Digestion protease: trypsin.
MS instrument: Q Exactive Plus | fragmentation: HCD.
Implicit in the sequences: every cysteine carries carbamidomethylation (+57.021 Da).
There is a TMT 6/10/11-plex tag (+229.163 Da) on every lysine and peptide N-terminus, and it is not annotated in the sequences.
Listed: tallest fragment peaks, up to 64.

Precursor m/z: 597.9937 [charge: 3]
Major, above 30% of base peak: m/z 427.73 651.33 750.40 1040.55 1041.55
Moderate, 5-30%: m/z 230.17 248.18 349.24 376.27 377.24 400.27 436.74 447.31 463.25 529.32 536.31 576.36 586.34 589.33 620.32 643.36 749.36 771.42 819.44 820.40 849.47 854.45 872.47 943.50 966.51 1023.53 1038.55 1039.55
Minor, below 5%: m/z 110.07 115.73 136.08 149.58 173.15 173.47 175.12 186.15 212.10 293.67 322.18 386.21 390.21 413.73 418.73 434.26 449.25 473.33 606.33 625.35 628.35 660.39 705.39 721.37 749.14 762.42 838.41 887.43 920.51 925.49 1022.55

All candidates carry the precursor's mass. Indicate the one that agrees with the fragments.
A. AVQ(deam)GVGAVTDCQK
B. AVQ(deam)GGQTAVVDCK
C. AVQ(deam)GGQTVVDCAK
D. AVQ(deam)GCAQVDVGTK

Choose B, AVQ(deam)GGQTAVVDCK. b and y ions matched: 4 for A, 13 for B, 9 for C and 4 for D.

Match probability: 0.99
Peak identities: 376.27 [y1] | 536.31 [y2] | 651.33 [y3] | 750.40 [y4] | 849.47 [y5] | 920.51 [y6] | 400.27 [b2] | 529.32 [b3] | 586.34 [b4] | 643.36 [b5] | 771.42 [b6] | 872.47 [b7] | 943.50 [b8] | 625.35 [b5-H2O] | 854.45 [b7-H2O] | 925.49 [b8-H2O] | 230.17 [intact tag]